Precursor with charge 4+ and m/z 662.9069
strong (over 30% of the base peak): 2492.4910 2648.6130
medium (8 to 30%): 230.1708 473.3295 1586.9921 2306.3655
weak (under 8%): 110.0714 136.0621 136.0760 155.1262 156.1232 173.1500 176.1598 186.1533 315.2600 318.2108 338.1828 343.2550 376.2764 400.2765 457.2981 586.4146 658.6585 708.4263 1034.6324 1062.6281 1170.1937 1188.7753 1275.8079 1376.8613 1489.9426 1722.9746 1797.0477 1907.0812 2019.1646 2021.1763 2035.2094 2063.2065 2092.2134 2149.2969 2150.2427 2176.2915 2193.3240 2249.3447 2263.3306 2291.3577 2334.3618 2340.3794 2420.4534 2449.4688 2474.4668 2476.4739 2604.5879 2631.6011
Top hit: [+229.1629]-LGGPPGPTRPLTSSSAK[+229.1629]LPK[+229.1629]
Confidence: secure
Modified residues: a TMT 6/10/11-plex tag on the N-terminus, a TMT 6/10/11-plex tag on K17 and a TMT 6/10/11-plex tag on K20 | Theoretical neutral mass: 2647.5994 Da | Precursor mass error: -0.3 ppm | Matched intensity: 60% | Backbone bonds with an ion: 12 of 19 | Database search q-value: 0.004 | Source protein: Tether containing UBX domain for GLUT4 (ASPSCR1, Q9BZE9) | Position in protein: 252-271 | Precursor neutral mass: 2647.598 Da | Stretches of unproven order: P4-G6, P7-R9, S14-K17
Fragment ions:
- whole tag, 230.17
- a1, 315.26
- b1, 343.26
- y1, 376.28
- b2, 400.28
- b3, 457.30
- y2, 473.33
- y3, 586.41
- parent-NH3++++, 658.66
- b6, 708.43
- a9, 1034.63
- b9, 1062.63
- y7, 1188.78
- y8, 1275.81
- y9, 1376.86
- y10, 1489.94
- y11, 1586.99
- a17, 2035.21
- b17, 2063.21
- b18, 2176.29
- y18, 2249.34
- y19, 2306.37
- parent, 2648.61

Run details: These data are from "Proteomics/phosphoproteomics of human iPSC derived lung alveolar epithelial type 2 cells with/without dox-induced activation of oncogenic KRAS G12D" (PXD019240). Species sampled: Homo sapiens. Sample conditions: strain: iPSC line with NKX2-1 GFP and SFTPC tdTomato reporters; material: iPSC-derived alveolar epithelial type 2 cells; genotype: doxycycline-inducible KRAS G12D in AAVS1; extract: phosphopeptide enrichment; tmt mix: doxycycline vs vehicle. The digest was prepared with trypsin. Instrument | Q Exactive HF-X. Fragments with a clear isotope pattern were recalculated as singly charged ions.